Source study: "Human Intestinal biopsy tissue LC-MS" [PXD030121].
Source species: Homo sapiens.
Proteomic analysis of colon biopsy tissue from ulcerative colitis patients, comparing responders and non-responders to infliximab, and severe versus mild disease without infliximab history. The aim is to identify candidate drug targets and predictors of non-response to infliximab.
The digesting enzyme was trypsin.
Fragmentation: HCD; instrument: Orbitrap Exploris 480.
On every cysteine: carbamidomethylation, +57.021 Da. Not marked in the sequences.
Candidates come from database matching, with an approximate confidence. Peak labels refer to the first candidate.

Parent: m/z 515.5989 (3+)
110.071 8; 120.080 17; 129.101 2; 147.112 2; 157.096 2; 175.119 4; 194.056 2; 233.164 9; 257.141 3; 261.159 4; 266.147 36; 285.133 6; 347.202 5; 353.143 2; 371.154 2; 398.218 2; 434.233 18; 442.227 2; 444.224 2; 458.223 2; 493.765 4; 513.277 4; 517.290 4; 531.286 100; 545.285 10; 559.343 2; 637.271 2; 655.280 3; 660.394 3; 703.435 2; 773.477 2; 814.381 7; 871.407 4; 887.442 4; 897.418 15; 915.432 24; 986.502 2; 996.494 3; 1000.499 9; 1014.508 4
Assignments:
y1: 175.119
y3: 347.202
y4: 434.233
y5: 531.286
y5 2+: 266.147
y10: 1000.499
b2: 261.159
b4: 545.285
b7: 814.381
b8: 915.432
b8 2+: 458.223
b9: 1014.508
y5-H2O: 513.277
y5-H2O 2+: 257.141
b8-H2O: 897.418
b9-H2O: 996.494
a2: 233.164
a4: 517.290
a8: 887.442
a9: 986.502
internal FH: 285.133
internal PGDT: 371.154
internal LFH: 398.218
Imm-H: 110.071
Imm-F: 120.080
Sequence: FLFHPGDTVPSTAR
Conf.: 0.99
Precursor mass error: -2.2 ppm | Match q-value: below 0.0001 | Species: Homo sapiens | Measured neutral mass: 1543.775 Da | Order not shown by the fragments: F1-L2, F3-H4, P5-D7, T12-A13